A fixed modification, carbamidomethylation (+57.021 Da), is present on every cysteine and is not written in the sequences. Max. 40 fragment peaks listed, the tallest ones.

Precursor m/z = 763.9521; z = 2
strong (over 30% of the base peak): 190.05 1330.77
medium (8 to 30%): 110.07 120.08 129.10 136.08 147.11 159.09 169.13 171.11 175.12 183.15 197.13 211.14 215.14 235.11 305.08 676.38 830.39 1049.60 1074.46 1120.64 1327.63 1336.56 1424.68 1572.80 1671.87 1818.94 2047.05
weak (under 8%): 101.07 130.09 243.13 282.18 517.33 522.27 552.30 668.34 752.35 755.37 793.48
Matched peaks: imm. Q (101.07); y1-18 (129.10); y1-17 (130.09); imm. Y (136.08); y1 (147.11); a2 (169.13); b2 (197.13); internal PLA (282.18); y5 (517.33); y10-17^2 (552.30); y7 (793.48); y9 (1049.60); y10 (1120.64); y12 (1330.77)
Interpretation: PVPLAQQYIGITVK (confidence 90%)
Monoisotopic mass: 1525.8868 Da; Error: +1.9 ppm; Backbone bonds with an ion: 6 of 13; Stretches of unproven order: P1-V2, P3-L4, Y8-I9, G10-V13

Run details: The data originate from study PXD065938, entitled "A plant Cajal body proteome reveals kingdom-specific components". In terms of species, the sample is from Nicotiana benthamiana. Digestion enzyme: trypsin. Processing: isotope clusters collapsed and converted to charge 1; other peaks left as measured.